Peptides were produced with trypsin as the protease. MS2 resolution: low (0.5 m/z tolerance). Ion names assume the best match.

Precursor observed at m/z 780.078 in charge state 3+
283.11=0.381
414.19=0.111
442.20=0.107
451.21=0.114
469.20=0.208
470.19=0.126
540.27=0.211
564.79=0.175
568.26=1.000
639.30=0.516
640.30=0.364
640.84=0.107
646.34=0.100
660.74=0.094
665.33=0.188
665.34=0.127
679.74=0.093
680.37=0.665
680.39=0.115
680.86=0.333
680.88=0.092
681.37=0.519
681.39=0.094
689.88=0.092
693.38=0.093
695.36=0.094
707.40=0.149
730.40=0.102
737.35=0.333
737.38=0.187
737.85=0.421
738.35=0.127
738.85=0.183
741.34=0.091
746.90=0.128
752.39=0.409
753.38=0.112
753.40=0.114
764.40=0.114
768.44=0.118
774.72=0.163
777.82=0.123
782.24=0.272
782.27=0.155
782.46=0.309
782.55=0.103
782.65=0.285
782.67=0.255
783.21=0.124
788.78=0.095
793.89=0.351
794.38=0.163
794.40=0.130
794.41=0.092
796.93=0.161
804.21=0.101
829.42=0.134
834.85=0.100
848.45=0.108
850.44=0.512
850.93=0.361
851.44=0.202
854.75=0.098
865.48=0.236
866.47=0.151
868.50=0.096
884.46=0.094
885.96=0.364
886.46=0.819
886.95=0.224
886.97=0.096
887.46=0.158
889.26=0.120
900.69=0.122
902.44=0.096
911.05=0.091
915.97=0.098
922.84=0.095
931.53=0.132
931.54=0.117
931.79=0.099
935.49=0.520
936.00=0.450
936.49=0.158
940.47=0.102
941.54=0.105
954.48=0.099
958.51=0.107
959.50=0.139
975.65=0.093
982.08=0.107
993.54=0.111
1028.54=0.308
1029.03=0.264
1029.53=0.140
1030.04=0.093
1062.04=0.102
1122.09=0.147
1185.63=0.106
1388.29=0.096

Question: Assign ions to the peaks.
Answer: 665.33 = y6, 764.40 = y7 +V, 958.51 = y9 +GH, 564.79 = y11 2+ +GL, 1185.63 = y12 +G, 737.85 = y15 2+ +GAC[Carbamidomethyl], 793.89 = y16 2+ +L, 850.44 = y17 2+ +I, 886.46 = y18 2+ +A, 935.49 = y19 2+ +V, 1028.54 = y20 2+ +W, 283.11 = b3 +PGQ, 469.20 = b4 +W, 568.26 = b5 +V, 639.30 = b6 +A, 752.39 = b7 +I, 865.48 = b8 +L, 993.54 = b10 +GA, 915.97 = b19 2+, 884.46 = y8-NH3, 940.47 = y9-H2O, 848.45 = b8-NH3, 540.27 = a5, 451.21 = b4-H2O or y8 2+, 753.38 = b7 M+1, 866.47 = b8 M+1

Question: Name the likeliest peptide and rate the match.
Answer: PGQWVAILGAC[Carbamidomethyl]GGLGHVGVQYAK [99%]

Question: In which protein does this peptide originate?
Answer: alcohol dehydrogenase (Adh, B8QU18), residues 164 to 186; the same sequence is also encoded elsewhere (other genes: 1).

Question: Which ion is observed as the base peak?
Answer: Peak at m/z 568.26, assigned b5: the first 5 residues (PGQWV), charge 1+.